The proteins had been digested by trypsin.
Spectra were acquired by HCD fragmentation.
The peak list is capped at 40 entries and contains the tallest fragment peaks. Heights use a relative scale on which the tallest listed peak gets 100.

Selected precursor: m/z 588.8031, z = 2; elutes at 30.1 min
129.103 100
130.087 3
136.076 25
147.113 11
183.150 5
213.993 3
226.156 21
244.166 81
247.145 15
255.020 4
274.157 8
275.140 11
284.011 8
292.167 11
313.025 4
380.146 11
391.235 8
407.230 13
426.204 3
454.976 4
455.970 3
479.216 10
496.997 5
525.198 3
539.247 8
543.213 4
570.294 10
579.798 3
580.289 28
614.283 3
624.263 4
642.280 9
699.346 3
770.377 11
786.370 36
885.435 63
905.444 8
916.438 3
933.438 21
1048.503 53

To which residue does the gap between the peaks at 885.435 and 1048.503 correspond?
The residue matching the gap of 163.068 is tyrosine (Y), residue mass 163.063.

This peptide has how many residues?
Its length is 9 residues.

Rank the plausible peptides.
#1 KYVSQ[Deamidated]YYPK (almost certain)

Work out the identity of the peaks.
129.103 → y1-18
130.087 → y1-17
136.076 → imm Y
147.113 → y1
226.156 → y2-18
244.166 → y2
274.157 → b2-18
275.140 → b2-17
292.167 → b2
380.146 → internal SQ[Deamidated]Y
391.235 → b3
407.230 → y3
479.216 → internal YVSQ[Deamidated]
543.213 → internal SQ[Deamidated]YY
570.294 → y4
579.798 → prec-18^2
580.289 → prec-17^2
770.377 → b6
786.370 → y6
885.435 → y7
905.444 → a7
933.438 → b7
1048.503 → y8

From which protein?
Heterochromatin protein 1-binding protein 3 (HP1BP3, Q5SSJ5), residues 283 to 291.

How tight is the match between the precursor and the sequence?
Error in ppm: +4.6 (calculated m/z 588.8004).

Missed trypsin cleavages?
1, namely after K1.